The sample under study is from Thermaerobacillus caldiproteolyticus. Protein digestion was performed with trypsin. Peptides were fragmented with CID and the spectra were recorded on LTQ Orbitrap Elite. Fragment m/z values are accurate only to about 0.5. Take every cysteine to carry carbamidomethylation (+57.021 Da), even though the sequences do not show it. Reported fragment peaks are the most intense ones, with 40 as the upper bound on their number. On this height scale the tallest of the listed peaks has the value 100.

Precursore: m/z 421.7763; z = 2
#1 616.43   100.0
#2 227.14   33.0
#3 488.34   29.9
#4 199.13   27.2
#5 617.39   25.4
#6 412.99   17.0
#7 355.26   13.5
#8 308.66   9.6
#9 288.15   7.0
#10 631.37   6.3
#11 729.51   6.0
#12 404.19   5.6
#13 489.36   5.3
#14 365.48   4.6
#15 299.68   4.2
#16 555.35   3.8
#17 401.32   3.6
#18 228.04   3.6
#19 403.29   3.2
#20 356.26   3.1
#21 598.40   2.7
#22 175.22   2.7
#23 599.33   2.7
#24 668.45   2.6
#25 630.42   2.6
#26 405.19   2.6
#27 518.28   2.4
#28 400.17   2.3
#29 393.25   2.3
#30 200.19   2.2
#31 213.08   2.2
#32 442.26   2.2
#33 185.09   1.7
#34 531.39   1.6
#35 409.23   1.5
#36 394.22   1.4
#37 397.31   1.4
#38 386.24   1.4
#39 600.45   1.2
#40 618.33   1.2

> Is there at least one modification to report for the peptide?
No reportable modification.

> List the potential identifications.
ILQSLIR (99%)

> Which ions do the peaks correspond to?
y(5) (616.43) | b(2) (227.14) | y(4) (488.34) | a(2) (199.13) | y(5) M+1 (617.39) | p-18^2 (412.99) | b(3) (355.26) | y(5)^2 (308.66) | y(2) (288.15) | y(6) (729.51) | y(4) M+1 (489.36) | b(5) (555.35) | y(3) (401.32) | b(3) M+1 (356.26) | y(5)-18 (598.40) | y(1) (175.22) | b(6) (668.45) | b(4) (442.26)

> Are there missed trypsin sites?
It has none.